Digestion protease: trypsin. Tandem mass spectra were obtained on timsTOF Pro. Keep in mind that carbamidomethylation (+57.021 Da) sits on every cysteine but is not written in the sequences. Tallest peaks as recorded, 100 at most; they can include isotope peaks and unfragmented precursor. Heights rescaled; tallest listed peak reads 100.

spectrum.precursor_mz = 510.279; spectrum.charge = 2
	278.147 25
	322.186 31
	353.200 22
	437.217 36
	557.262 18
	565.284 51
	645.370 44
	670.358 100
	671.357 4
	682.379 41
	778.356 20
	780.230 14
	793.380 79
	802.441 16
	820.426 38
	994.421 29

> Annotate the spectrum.
322.19 [y2] | 437.22 [y3] | 565.28 [y5] | 793.38 [y7]

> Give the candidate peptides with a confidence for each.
{"IIDLGADFR": 0.98}

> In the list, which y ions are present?
y2, y3, y5 and y7.

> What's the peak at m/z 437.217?
The ion at m/z 437.217 is y3, corresponding to the last 3 residues (DFR), charge 1+.

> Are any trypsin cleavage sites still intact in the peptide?
No site was missed.